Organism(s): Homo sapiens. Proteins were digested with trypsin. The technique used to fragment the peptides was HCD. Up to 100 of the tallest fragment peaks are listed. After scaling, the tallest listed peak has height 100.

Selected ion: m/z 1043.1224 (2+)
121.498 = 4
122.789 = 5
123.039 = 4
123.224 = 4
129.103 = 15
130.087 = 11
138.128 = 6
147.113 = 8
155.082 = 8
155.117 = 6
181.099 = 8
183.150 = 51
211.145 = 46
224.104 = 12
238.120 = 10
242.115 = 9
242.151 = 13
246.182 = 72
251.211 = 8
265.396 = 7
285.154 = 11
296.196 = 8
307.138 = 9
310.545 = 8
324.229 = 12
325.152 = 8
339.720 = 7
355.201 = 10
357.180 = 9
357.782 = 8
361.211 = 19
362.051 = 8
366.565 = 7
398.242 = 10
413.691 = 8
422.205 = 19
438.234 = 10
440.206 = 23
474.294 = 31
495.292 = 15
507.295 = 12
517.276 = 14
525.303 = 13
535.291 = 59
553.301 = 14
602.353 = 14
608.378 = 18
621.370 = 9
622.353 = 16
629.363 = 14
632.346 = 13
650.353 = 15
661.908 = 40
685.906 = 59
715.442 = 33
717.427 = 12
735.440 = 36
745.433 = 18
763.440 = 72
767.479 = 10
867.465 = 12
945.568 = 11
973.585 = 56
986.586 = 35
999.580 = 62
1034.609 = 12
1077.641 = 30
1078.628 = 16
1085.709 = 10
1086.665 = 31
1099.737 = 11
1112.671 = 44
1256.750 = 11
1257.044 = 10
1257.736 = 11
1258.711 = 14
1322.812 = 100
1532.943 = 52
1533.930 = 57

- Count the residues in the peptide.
  Length: 20 residues.

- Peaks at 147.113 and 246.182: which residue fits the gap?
  The distance between the peaks is 99.069, which fits the residue mass of valine (V), 99.068.

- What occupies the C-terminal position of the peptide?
  K (lysine).

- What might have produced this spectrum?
  LPSGPTPLPIIGNILQLDVK - 99%

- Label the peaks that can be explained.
  y1 +K (147.113), y2 +V (246.182), y3 +D (361.211), y4 +L (474.294), y5 +Q (602.353), y6 +L (715.442), y9 +GNI (999.580), y10 +I (1112.671), y12 +PI (1322.812), y12^2 (661.908), y14 +PL (1532.943), y19^2 (986.586), b2 +LP (211.145), b4 +SG (355.201), b6 +PT (553.301), b7 +P (650.353), b8 +L (763.440), b10 +PI (973.585), b11 +I (1086.665), b13 +GN (1257.736), y1-18 (129.103), y1-17 (130.087), b6-18 (535.291), b7-18 (632.346), b8-18 (745.433), a2 (183.150), a6 (525.303), a8 (735.440), p-17^2 (1034.609), internal-GP (155.082), internal-PSG-18 (224.104), internal-PSG (242.115), internal-LQ (242.151), internal-LPI (324.229), internal-QLD (357.180), internal-IIGN (398.242), internal-PIIGN (495.292), internal-PIIGNI (608.378)

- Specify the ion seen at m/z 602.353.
  The peak at m/z 602.353 is assigned to y5, which represents the last 5 residues (QLDVK), charge 1+.